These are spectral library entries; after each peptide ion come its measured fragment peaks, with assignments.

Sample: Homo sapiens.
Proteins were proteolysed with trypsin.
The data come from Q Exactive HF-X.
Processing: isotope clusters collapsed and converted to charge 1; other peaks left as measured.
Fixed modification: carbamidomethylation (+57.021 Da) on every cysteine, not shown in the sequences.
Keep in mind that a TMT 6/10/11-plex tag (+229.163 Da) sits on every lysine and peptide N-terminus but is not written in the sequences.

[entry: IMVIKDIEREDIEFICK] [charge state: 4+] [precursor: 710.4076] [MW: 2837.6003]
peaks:
pico 102.055 intens. 25 imm E
pico 110.071 intens. 69
pico 120.081 intens. 66 imm F
pico 136.076 intens. 85
pico 157.133 intens. 13
pico 159.091 intens. 14
pico 173.149 intens. 12
pico 175.119 intens. 16
pico 176.160 intens. 12
pico 185.055 intens. 14
pico 201.123 intens. 12
pico 230.170 intens. 183 whole tag
pico 244.092 intens. 18
pico 248.180 intens. 70
pico 254.149 intens. 10
pico 268.657 intens. 13 y_2^2
pico 301.243 intens. 11
pico 315.259 intens. 27 a_1
pico 329.238 intens. 22
pico 343.254 intens. 34 b_1
pico 361.218 intens. 11
pico 376.275 intens. 119 y_1
pico 448.275 intens. 11
pico 474.294 intens. 20 b_2
pico 489.360 intens. 13
pico 511.344 intens. 28
pico 513.333 intens. 23
pico 536.306 intens. 166 y_2
pico 573.362 intens. 12 b_3
pico 584.371 intens. 17
pico 585.334 intens. 13
pico 649.389 intens. 45 y_3
pico 654.369 intens. 11
pico 670.967 intens. 53
pico 686.381 intens. 11
pico 782.415 intens. 13
pico 796.458 intens. 51 y_4
pico 800.424 intens. 37
pico 812.580 intens. 23
pico 871.496 intens. 24
pico 899.492 intens. 29
pico 925.500 intens. 29 y_5
pico 1028.535 intens. 41
pico 1038.585 intens. 57 y_6
pico 1097.557 intens. 97
pico 1115.566 intens. 44
pico 1158.730 intens. 98 b_6
pico 1210.640 intens. 37
pico 1262.178 intens. 22
pico 1263.683 intens. 52
pico 1265.188 intens. 12
pico 1271.813 intens. 17 b_7
pico 1321.913 intens. 178
pico 1400.858 intens. 22 b_8
pico 1438.753 intens. 14 y_9
pico 1642.903 intens. 16
pico 1644.902 intens. 33
pico 1680.881 intens. 59 y_11
pico 1686.002 intens. 11 b_10
pico 1729.045 intens. 17
pico 1784.002 intens. 57 b_11-NH3
pico 1801.029 intens. 311 b_11
pico 1887.024 intens. 15
pico 2015.160 intens. 28 a_13
pico 2026.126 intens. 19 b_13-NH3
pico 2043.155 intens. 165 b_13
pico 2162.232 intens. 26 a_14
pico 2190.225 intens. 102 b_14
pico 2304.314 intens. 31
pico 2341.244 intens. 16
pico 2453.311 intens. 12
pico 2481.348 intens. 15
pico 2496.360 intens. 50 y_16
pico 2532.490 intens. 38
pico 2609.442 intens. 38
pico 2664.460 intens. 34
pico 2682.480 intens. 489
pico 2703.590 intens. 28
pico 2820.592 intens. 25
pico 2838.605 intens. 999 p
Posterior probability: 99%

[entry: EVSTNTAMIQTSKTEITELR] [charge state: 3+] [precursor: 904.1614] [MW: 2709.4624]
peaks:
pico 101.071 intens. 16 imm Q
pico 110.071 intens. 17
pico 120.081 intens. 10
pico 152.056 intens. 11
pico 175.119 intens. 73 y_1
pico 176.159 intens. 14
pico 213.080 intens. 94
pico 213.088 intens. 26
pico 230.170 intens. 123 whole tag
pico 248.181 intens. 10
pico 288.203 intens. 88 y_2
pico 331.217 intens. 16 a_1
pico 359.212 intens. 58 b_1
pico 406.059 intens. 10
pico 406.079 intens. 12
pico 422.224 intens. 31
pico 430.286 intens. 10 a_2
pico 431.229 intens. 14
pico 457.743 intens. 22
pico 458.281 intens. 18 b_2
pico 518.294 intens. 12 y_4
pico 545.313 intens. 16 b_3
pico 643.404 intens. 12
pico 646.361 intens. 14 b_4
pico 760.409 intens. 26 b_5
pico 861.459 intens. 26 b_6
pico 876.498 intens. 14
pico 932.488 intens. 59 b_7
pico 976.035 intens. 11 b_14^2
pico 1063.531 intens. 38 b_8
pico 1083.597 intens. 12
pico 1097.594 intens. 16
pico 1176.622 intens. 30 b_9
pico 1177.140 intens. 17
pico 1203.637 intens. 10 b_18-NH3^2
pico 1242.161 intens. 10
pico 1269.169 intens. 17
pico 1406.806 intens. 21 y_10
pico 1534.860 intens. 26 y_11
pico 2080.094 intens. 32 b_15
pico 2252.190 intens. 20
pico 2423.276 intens. 36 b_18
pico 2552.341 intens. 198
pico 2556.347 intens. 64
pico 2666.452 intens. 24
pico 2692.459 intens. 45
pico 2710.470 intens. 999 p
Posterior probability: 99%